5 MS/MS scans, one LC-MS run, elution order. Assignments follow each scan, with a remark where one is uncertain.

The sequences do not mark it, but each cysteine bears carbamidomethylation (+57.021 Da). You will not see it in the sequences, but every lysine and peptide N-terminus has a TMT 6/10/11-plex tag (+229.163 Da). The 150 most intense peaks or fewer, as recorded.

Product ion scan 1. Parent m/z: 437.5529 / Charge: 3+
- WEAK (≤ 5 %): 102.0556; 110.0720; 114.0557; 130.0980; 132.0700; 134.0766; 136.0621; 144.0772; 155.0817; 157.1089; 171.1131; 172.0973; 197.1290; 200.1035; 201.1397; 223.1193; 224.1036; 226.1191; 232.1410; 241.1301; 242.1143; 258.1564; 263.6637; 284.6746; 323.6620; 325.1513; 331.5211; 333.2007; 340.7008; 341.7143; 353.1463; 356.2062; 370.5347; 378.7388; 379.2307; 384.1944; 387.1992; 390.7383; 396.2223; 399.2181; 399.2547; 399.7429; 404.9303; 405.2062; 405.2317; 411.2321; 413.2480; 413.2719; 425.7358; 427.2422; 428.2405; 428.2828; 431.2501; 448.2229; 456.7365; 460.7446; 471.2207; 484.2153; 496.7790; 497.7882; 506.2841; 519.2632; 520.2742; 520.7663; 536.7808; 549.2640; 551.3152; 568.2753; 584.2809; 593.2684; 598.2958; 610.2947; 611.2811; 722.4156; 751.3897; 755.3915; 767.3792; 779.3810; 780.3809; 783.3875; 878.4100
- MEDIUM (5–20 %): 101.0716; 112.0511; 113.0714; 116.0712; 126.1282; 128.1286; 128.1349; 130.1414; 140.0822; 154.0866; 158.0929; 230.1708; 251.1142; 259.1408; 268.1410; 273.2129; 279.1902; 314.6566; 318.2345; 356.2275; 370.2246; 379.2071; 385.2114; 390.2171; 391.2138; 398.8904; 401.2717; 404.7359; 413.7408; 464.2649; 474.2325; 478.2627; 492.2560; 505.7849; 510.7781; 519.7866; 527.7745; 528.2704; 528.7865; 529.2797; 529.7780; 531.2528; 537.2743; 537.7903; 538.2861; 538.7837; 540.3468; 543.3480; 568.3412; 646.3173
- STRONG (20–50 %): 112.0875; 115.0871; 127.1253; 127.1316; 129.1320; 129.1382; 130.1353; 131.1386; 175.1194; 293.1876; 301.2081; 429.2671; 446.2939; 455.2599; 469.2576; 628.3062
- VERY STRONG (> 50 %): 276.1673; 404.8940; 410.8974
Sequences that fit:
#1 AQRPGS(ph)ETR: 0.99
Fragment ions: imm. Q = 101.07, imm. E = 102.06, imm. R-NH3 = 112.09, reporter = 126.13, reporter = 127.13, reporter = 127.13, reporter = 128.13, reporter = 128.13, reporter = 129.13, reporter = 129.14, reporter = 130.14, reporter = 130.14, reporter = 131.14, int PG = 155.08, y1-H2O = 157.11, y1-NH3 = 158.09, y1 = 175.12, cleaved tag = 230.17, y2-H2O = 258.16, y2-NH3 = 259.14, a1 = 273.21, y2 = 276.17, b3-NH3^2+ = 284.67, b3^2+ = 293.19, b1 = 301.21, y6-H3PO4^2+ = 314.66, b4-NH3^2+ = 333.20, b4^2+ = 341.71, b5^2+ = 370.22, y3-H2O = 387.20, a2 = 401.27, b6-H3PO4^2+ = 404.74, precursor-H3PO4^3+ = 404.89, y3 = 405.21, precursor-H3PO4^3+ iso1 = 405.23, b2 = 429.27, y8-H3PO4^2+ = 456.74, b7-H3PO4^2+ = 469.26, y4-H3PO4 = 474.23, b8-H3PO4^2+ = 519.79, y5-H3PO4 = 531.25, b3-NH3 = 568.34, y6-H3PO4 = 628.31, b5-NH3 = 722.42

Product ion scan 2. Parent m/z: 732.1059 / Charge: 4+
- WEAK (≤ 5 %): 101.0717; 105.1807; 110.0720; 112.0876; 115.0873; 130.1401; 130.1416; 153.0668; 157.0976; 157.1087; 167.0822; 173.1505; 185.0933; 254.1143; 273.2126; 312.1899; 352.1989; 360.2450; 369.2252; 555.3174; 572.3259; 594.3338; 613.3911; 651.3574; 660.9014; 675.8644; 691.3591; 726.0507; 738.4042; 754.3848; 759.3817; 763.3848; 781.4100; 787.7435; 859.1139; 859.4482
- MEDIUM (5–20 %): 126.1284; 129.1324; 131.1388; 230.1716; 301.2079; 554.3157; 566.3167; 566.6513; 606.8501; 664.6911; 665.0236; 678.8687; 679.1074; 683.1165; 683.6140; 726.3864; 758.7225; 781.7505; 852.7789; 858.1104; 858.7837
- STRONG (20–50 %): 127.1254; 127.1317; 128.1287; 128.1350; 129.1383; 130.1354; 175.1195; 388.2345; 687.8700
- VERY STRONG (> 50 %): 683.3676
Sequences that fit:
#1 ASPSPS(ph)PS(ph)EARQEPASKPDVNR: 0.65
#2 ASPSPS(ph)PSEARQEPAS(ph)KPDVNR: 0.05
Same sequence; the site is what is uncertain.
Fragment ions (top candidate): imm. Q = 101.07, imm. R-NH3 = 112.09, reporter = 126.13, reporter = 127.13, reporter = 127.13, reporter = 128.13, reporter = 128.14, reporter = 129.13, reporter = 129.14, reporter = 130.14, reporter = 130.14, reporter = 130.14, reporter = 131.14, y1-H2O = 157.11, y1 = 175.12, cleaved tag = 230.17, a1 = 273.21, b1 = 301.21, a2 = 360.25, b4-H2O = 554.32, b4-H2O iso1 = 555.32, y13^3+ = 566.32, y13^3+ iso1 = 566.65, b4 = 572.33, y9^2+ = 606.85, int PASK = 613.39, b6-H3PO4 = 738.40

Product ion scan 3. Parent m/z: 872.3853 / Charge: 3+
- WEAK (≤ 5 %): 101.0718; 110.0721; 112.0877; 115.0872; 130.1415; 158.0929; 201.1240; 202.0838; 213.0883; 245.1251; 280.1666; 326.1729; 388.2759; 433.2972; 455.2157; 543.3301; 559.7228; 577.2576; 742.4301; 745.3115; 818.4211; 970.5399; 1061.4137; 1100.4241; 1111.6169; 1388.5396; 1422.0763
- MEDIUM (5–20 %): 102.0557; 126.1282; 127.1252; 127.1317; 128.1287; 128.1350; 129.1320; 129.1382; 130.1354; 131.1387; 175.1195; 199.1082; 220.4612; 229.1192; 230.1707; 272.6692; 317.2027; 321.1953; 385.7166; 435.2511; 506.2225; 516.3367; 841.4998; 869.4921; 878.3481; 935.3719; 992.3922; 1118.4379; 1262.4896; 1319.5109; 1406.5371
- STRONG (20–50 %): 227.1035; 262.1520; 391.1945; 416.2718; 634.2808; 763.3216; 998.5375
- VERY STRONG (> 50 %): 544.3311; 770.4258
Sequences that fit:
#1 SVQPEVELSGGSGS(ph)GGDEGADESR: 0.98
Fragment ions: imm. Q = 101.07, imm. E = 102.06, imm. R-NH3 = 112.09, reporter = 126.13, reporter = 127.13, reporter = 127.13, reporter = 128.13, reporter = 128.14, reporter = 129.13, reporter = 129.14, reporter = 130.14, reporter = 130.14, reporter = 131.14, y1-NH3 = 158.09, y1 = 175.12, int PE-CO = 199.11, int LS = 201.12, int SGG = 202.08, int PE = 227.10, int EV = 229.12, cleaved tag = 230.17, y2-NH3 = 245.13, y2 = 262.15, b1 = 317.20, int PEV = 326.17, a2 = 388.28, y3 = 391.19, b2 = 416.27, int PEVE = 455.22, y4 = 506.22, a3 = 516.34, b3 = 544.33, y12-H3PO4^2+ = 559.72, y5 = 577.26, y6 = 634.28, a5 = 742.43, y7-H2O = 745.31, y7 = 763.32, b5 = 770.43, a6 = 841.50, b6 = 869.49, y8 = 878.35, y9 = 935.37, a7 = 970.54, y10 = 992.39, b7 = 998.54, y11-H3PO4 = 1061.41, b8 = 1111.62, y12-H3PO4 = 1118.44, y14-H3PO4 = 1262.49, y15-H3PO4 = 1319.51, y16-H3PO4 = 1406.54

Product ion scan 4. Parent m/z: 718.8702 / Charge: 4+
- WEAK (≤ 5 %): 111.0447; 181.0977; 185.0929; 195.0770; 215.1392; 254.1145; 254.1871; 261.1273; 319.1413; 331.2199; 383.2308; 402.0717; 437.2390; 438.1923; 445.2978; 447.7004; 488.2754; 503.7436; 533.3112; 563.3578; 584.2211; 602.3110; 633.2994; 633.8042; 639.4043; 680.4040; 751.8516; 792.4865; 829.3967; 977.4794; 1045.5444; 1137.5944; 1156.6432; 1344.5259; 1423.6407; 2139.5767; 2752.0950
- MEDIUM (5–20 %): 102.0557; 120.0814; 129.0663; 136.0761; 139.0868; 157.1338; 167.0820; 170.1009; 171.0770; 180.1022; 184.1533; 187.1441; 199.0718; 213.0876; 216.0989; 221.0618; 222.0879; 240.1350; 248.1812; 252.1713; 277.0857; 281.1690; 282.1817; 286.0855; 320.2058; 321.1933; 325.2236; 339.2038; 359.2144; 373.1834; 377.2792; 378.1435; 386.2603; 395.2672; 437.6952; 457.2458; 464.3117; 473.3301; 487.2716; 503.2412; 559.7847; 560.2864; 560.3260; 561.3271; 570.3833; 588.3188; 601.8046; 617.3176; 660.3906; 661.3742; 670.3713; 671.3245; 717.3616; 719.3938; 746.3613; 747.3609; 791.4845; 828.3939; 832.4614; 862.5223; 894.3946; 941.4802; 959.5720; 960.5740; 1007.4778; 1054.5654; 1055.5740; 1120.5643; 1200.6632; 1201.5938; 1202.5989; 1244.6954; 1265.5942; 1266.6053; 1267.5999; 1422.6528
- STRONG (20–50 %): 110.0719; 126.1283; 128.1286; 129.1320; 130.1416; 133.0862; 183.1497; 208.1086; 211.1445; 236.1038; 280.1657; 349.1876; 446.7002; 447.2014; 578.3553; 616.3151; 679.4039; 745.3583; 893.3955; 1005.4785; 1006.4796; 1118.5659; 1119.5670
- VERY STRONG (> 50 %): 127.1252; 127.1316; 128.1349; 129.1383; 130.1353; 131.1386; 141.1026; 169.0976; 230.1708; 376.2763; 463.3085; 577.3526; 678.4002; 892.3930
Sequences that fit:
#1 EQEEM(ox)LLM(ox)SS(ph)PLIAPAITNSK: 0.85
#2 EQEEM(ox)LLM(ox)S(ph)SPLIAPAITNSK: 0.10
Same sequence; the site is what is uncertain.
Fragment ions (top candidate): imm. E = 102.06, reporter = 126.13, reporter = 127.13, reporter = 127.13, reporter = 128.13, reporter = 128.13, reporter = 129.13, reporter = 129.14, reporter = 130.14, reporter = 130.14, reporter = 131.14, cleaved tag = 230.17, int APA = 240.14, int IAP = 282.18, a1 = 331.22, b1 = 359.21, y1 = 376.28, y1 iso1 = 377.28, int S(ph)PL = 378.14, int PAIT = 383.23, int PLIA = 395.27, int M(ox)SS(ph) = 402.07, y2-H2O = 445.30, y2 = 463.31, y2 iso1 = 464.31, b2 = 487.27, b2 iso1 = 488.28, y3-NH3 = 560.33, y3-NH3 iso1 = 561.33, int PLIAPA = 563.36, y3 = 577.35, y3 iso1 = 578.36, a3 = 588.32, b3 = 616.32, b3 iso1 = 617.32, y4-H2O = 660.39, y4-NH3 = 661.37, y4 = 678.40, y4 iso1 = 679.40, y4 iso2 = 680.40, a4 = 717.36, b4 = 745.36, b4 iso1 = 746.36, b4 iso2 = 747.36, y5 = 791.48, y5 iso1 = 792.49, b5-CH4SO = 828.39, b5-CH4SO iso1 = 829.40, y6 = 862.52, b5 = 892.39, b5 iso1 = 893.40, b5 iso2 = 894.39, b6-CH4SO = 941.48, y7 = 959.57, y7 iso1 = 960.57, a6 = 977.48, b6 = 1005.48, b6 iso1 = 1006.48, b6 iso2 = 1007.48, b7-CH4SO = 1054.57, b7-CH4SO iso1 = 1055.57, b7 = 1118.57, b7 iso1 = 1119.57, b7 iso2 = 1120.56, b8-CH4SO = 1201.59, b8-CH4SO iso1 = 1202.60, b8 = 1265.59, b8 iso1 = 1266.61, b8 iso2 = 1267.60

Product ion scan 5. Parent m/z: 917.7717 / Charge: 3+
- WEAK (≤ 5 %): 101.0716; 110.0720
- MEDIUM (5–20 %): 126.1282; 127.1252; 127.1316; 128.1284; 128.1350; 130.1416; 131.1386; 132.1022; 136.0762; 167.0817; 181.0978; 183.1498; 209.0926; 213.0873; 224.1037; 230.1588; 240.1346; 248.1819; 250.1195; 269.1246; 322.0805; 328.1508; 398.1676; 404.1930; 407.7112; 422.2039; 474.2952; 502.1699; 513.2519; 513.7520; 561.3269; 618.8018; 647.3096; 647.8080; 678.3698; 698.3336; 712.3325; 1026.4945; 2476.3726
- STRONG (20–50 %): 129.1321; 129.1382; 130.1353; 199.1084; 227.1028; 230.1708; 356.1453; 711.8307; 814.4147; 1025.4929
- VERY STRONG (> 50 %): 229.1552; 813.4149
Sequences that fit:
#1 MLSHDPDPNGELLPGS(ph)PTPEEPI: 0.50
#2 MLSHDPDPNGELLPGSPT(ph)PEEPI: 0.40
Same sequence; the site is what is uncertain.
Fragment ions (top candidate): imm. H = 110.07, reporter = 126.13, reporter = 127.13, reporter = 127.13, reporter = 128.13, reporter = 128.14, reporter = 129.13, reporter = 129.14, reporter = 130.14, reporter = 130.14, reporter = 131.14, y1 = 132.10, int PT-H2O = 181.10, int PT = 199.11, int PE-H2O = 209.09, int DP = 213.09, int PE = 227.10, y2 = 229.16, y2 iso1 = 230.16, cleaved tag = 230.17, int PNG = 269.12, int PGS(ph) = 322.08, int TPE = 328.15, int PEE = 356.15, int PNGE = 398.17, b2 = 474.30, b7^2+ = 513.25, b7^2+ iso1 = 513.75, b3 = 561.33, b9^2+ = 618.80, b10^2+ = 647.31, b10^2+ iso1 = 647.81, b11^2+ = 711.83, b11^2+ iso1 = 712.33, b5 = 813.41, b5 iso1 = 814.41, b7 = 1025.49, b7 iso1 = 1026.49

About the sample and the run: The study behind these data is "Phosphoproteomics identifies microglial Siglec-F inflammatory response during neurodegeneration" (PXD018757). The sample derives from Mus musculus. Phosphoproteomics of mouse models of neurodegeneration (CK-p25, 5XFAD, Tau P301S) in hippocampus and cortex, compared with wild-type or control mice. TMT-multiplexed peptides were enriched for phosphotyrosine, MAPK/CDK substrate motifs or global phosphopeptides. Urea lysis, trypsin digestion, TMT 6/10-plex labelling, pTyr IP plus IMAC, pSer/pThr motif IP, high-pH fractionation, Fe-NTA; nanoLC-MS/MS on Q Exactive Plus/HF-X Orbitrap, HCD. The sample: method: TMT labelled, phosphopeptide enrichment, LC-MS/MS. Proteolysis was carried out with trypsin. Fragmentation was carried out by HCD.